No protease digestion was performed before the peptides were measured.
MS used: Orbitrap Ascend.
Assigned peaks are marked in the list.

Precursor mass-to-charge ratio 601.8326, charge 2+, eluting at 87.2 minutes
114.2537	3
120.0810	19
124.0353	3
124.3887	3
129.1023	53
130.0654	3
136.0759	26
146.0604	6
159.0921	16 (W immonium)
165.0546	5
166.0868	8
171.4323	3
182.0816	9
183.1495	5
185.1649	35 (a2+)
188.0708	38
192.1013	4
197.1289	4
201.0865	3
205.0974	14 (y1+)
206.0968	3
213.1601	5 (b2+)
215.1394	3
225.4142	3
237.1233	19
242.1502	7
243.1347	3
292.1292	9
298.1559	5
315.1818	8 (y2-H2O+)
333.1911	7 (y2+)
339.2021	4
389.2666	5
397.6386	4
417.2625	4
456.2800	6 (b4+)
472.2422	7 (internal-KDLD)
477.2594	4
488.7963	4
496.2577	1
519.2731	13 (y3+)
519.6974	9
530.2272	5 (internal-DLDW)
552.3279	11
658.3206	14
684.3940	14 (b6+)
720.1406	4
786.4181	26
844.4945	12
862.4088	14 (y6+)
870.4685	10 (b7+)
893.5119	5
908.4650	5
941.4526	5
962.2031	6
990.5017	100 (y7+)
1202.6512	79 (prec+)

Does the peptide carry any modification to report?
No, none.

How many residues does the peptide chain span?
A total of 9 residues.

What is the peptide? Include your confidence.
* IVKDLDWKW [very strong]

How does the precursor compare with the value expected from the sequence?
The calculated m/z is 601.8320, so the error is +0.9 ppm.

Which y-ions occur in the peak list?
y1, y2, y3, y6 and y7.